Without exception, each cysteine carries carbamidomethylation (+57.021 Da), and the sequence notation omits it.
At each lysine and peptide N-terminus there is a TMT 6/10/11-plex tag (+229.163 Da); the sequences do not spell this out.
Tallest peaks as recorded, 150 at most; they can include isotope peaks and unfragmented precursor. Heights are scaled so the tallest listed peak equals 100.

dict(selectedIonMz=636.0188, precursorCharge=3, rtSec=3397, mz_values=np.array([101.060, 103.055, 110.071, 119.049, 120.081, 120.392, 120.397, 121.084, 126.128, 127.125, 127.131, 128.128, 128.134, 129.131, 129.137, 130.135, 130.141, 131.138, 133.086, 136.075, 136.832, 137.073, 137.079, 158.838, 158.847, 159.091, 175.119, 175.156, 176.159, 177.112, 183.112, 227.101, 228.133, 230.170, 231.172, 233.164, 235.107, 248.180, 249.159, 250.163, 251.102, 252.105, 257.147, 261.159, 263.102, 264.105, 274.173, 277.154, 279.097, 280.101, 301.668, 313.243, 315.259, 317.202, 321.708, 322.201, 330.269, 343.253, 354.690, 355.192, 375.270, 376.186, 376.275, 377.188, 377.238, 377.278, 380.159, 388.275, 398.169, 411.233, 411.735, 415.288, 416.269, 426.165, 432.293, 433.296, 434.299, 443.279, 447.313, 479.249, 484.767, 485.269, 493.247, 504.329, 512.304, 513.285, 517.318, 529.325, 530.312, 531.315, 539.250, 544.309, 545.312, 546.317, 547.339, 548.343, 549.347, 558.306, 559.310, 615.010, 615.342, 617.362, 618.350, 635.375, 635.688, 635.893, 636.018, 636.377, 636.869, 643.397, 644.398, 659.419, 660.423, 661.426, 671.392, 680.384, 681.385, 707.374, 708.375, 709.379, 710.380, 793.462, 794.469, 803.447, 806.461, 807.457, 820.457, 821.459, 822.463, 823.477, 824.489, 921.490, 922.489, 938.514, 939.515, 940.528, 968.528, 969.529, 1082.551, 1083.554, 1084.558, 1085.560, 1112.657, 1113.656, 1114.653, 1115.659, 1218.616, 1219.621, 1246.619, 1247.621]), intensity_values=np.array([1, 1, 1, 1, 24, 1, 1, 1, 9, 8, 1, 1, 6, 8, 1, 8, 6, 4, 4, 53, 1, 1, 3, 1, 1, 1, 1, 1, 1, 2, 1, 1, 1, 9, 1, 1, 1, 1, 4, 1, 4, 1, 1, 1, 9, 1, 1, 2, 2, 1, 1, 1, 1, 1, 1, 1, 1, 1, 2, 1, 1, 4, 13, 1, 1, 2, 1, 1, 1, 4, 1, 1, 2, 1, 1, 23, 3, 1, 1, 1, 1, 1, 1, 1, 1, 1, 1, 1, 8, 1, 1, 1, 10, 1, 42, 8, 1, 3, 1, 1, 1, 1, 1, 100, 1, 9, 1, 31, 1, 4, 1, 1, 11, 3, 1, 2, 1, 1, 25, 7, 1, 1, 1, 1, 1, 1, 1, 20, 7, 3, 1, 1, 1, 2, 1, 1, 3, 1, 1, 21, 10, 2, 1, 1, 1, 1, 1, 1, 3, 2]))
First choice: SVEYLFDYLNGK
ID confidence: 0.99
Elemental formula: C84[13C]8H138N16[15N]2O25 | Precursor mass error: +2.9 ppm | Bond coverage: 11 of 11 | Protein: Hemerythrin (DQK91_08710, A0A6P1ZJ82) | Position in protein: 88-99 | Observed mass: 1905.035 Da | Stretches of unproven order: none
Fragment assignments:
| m/z | ion |
|---|---|
| 376.275 | y1 |
| 433.296 | y2 |
| 547.339 | y3 |
| 274.173 | y3(2+) |
| 660.423 | y4 |
| 938.514 | y6 |
| 317.202 | b1 |
| 416.269 | b2 |
| 545.312 | b3 |
| 708.375 | b4 |
| 821.459 | b5 |
| 968.528 | b6 |
| 1083.554 | b7 |
| 1246.619 | b8 |
| 415.288 | y2-H2O |
| 529.325 | y3-H2O |
| 530.312 | y3-NH3 |
| 643.397 | y4-NH3 |
| 322.201 | y4-NH3(2+) |
| 806.461 | y5-NH3 |
| 921.490 | y6-NH3 |
| 803.447 | b5-H2O |
| 388.275 | a2 |
| 517.318 | a3 |
| 680.384 | a4 |
| 793.462 | a5 |
| 940.528 | a6 |
| 1218.616 | a8 |
| 636.018 | prec(3+) |
| 228.133 | int(LN) |
| 233.164 | int(LF-CO) |
| 235.107 | int(FD-CO) |
| 249.159 | int(YL-CO) |
| 251.102 | int(DY-CO) |
| 261.159 | int(LF) |
| 263.102 | int(FD) |
| 277.154 | int(YL) |
| 279.097 | int(DY) |
| 376.186 | int(LFD) |
| 426.165 | int(FDY) |
| 539.250 | int(YLFD) |
| 120.081 | imm F |
| 136.075 | imm Y |
| 230.170 | tag ion |
| 126.128 | tag reporter |
| 127.125 | tag reporter |
| 127.131 | tag reporter |
| 128.128 | tag reporter |
| 128.134 | tag reporter |
| 129.131 | tag reporter |
| 129.137 | tag reporter |
| 130.135 | tag reporter |
| 130.141 | tag reporter |
| 131.138 | tag reporter |
| 121.084 | imm F iso1 |
| 137.079 | imm Y iso1 |
| 231.172 | tag ion iso1 |
| 250.163 | int(YL-CO) iso1 |
| 252.105 | int(DY-CO) iso1 |
| 264.105 | int(FD) iso1 |
| 280.101 | int(DY) iso1 |
| 377.188 | int(LFD) iso1 |
| 377.278 | y1 iso1 |
| 434.299 | y2 iso1 |
| 531.315 | y3-NH3 iso1 |
| 546.317 | b3 iso1 |
| 548.343 | y3 iso1 |
| 549.347 | y3 iso2 |
| 644.398 | y4-NH3 iso1 |
| 661.426 | y4 iso1 |
| 681.385 | a4 iso1 |
| 709.379 | b4 iso1 |
| 710.380 | b4 iso2 |
| 794.469 | a5 iso1 |
| 807.457 | y5-NH3 iso1 |
| 822.463 | b5 iso1 |
| 922.489 | y6-NH3 iso1 |
| 939.515 | y6 iso1 |
| 969.529 | b6 iso1 |
| 1084.558 | b7 iso1 |
| 1085.560 | b7 iso2 |
| 1219.621 | a8 iso1 |
| 1247.621 | b8 iso1 |

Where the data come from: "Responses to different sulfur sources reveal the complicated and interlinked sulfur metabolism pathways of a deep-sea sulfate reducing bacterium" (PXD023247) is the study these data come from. Organism: Oceanidesulfovibrio marinus. Conditions of this sample: run type: fraction series; strain: CS1; material: cells. Cleavage enzyme: trypsin. Fragment spectra were generated by HCD and measured on Q Exactive Plus.